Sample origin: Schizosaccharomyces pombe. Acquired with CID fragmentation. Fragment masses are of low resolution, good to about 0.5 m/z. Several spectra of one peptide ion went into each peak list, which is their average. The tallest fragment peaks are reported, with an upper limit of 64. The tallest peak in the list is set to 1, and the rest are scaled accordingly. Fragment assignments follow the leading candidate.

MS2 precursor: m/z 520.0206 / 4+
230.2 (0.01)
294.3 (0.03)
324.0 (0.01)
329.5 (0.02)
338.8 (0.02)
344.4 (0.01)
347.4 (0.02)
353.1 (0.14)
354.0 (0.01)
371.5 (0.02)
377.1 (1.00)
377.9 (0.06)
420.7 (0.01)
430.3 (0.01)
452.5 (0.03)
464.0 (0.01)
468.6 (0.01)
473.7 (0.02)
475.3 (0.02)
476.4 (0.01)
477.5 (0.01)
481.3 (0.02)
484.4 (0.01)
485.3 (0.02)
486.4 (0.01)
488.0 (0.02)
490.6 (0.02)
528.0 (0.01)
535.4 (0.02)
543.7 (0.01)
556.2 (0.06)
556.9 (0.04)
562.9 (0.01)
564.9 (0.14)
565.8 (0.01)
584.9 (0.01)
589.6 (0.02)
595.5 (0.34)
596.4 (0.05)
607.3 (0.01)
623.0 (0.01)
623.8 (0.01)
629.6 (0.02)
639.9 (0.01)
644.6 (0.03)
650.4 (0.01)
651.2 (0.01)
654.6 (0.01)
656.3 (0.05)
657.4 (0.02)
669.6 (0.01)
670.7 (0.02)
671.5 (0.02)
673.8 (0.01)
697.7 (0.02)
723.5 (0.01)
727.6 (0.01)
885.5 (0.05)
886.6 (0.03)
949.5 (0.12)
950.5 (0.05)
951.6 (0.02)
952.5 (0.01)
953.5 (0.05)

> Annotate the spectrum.
294.3  y2 +M[+15.9949]K
949.5  y8
475.3  y8²⁺
564.9  b9²⁺
595.5  b15³⁺
377.1  b6²⁺ or b9³⁺
950.5  y8 13C

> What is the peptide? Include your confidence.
{"RLIGRRFNDPEVQSDM[+15.9949]K": "99%"}

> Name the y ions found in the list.
y2 and y8.